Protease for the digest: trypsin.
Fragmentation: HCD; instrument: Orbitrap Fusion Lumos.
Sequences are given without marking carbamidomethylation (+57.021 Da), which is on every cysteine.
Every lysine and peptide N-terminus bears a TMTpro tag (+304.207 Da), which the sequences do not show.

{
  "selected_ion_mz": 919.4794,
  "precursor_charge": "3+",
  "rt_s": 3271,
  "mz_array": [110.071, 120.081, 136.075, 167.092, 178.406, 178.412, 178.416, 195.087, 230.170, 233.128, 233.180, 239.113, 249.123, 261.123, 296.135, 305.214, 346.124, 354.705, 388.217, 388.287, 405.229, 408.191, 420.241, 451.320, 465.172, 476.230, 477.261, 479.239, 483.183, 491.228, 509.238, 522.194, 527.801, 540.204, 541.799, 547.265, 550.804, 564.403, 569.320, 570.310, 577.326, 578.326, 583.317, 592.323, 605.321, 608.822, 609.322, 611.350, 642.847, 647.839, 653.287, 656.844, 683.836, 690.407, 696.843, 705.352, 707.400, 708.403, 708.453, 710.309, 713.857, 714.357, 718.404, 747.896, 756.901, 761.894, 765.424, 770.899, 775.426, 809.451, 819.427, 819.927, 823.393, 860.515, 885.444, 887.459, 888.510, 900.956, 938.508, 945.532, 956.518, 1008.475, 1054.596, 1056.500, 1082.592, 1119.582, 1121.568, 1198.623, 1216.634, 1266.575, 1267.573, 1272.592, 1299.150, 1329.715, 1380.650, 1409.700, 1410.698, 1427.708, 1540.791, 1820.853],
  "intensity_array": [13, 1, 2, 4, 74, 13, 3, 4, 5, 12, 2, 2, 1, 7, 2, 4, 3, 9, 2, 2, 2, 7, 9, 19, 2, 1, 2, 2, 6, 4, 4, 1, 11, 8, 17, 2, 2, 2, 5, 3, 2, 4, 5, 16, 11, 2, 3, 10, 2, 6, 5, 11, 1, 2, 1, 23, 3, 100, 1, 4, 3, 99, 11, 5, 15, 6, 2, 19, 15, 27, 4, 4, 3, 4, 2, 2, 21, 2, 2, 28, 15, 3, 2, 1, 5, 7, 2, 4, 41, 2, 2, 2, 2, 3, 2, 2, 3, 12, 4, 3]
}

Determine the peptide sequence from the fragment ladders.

Precursor (3+) at m/z 919.4794: neutral mass 2755.416 Da.

y series, read from the C-terminus, beginning at water plus a proton (19.018):
y1 451.320: +432.302 = K(+304.21)
y2 611.350: +160.030 = C(+57.02)
y3 708.403: +97.053 = P
y4 809.451: +101.048 = T
y5 956.518: +147.067 = F
y6 1119.582: +163.064 = Y
y7 1216.634: +97.052 = P
y8 1329.715: +113.081 = L/I
The whole peptide (MH+) lies 1426.71 above the last y ion, matching a gap, left open

The b series is read from the N-terminus and starts from a proton (1.007):
b1 420.241: +419.234 = D with the terminal +304.21
b2 477.261: +57.020 = G
b3 605.321: +128.060 = Q
b4 718.404: +113.083 = L/I
b5 775.426: +57.022 = G
b6 888.510: +113.084 = L/I
b7 945.532: +57.022 = G
b8 1082.592: +137.060 = H
b? 1427.708: +345.116 = a gap, left open
b? 1540.791: +113.083 = L/I

Partial sequence: DGQLGLGH(345.116 Da)LPYFTPCK. Each L may be isoleucine.

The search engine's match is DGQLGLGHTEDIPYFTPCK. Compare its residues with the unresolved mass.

The gap of 345.116 is TED, calculated 345.117.
The whole peptide comes to 2755.414 Da, against 2755.416 measured.

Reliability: 0.99
Peak assignments: Imm-H = 110.071, Imm-F = 120.081, Imm-Y = 136.075, internal-GH-CO = 167.092, internal-GH = 195.087, internal-PY-CO = 233.128, internal-HT = 239.113, internal-FT = 249.123, internal-PY = 261.123, internal-GHT = 296.135, cleaved tag = 305.214, internal-TED = 346.124, y3^2 = 354.705, y4^2 = 405.229, internal-PYF = 408.191, b1 = 420.241, y1 = 451.320, b2 = 477.261, internal-HTED = 483.183, internal-PYFT = 509.238, b8^2 = 541.799, a3 = 577.326, b9-H2O^2 = 583.317, b9^2 = 592.323, b3 = 605.321, y7^2 = 608.822, y7^2 iso1 = 609.322, y2 = 611.350, b10-H2O^2 = 647.839, b10^2 = 656.844, a4 = 690.407, b11-H2O^2 = 705.352, y3 = 708.403, b11^2 = 714.357, b4 = 718.404, b12-H2O^2 = 761.894, b12^2 = 770.899, b5 = 775.426, y4 = 809.451, b13^2 = 819.427, b13^2 iso1 = 819.927, a6 = 860.515, b6 = 888.510, b14^2 = 900.956, y5-H2O = 938.508, b7 = 945.532, y5 = 956.518, a8 = 1054.596, b8 = 1082.592, y6 = 1119.582, y7-H2O = 1198.623, y7 = 1216.634, y8 = 1329.715, b11-H2O = 1409.700, b11 = 1427.708, b12 = 1540.791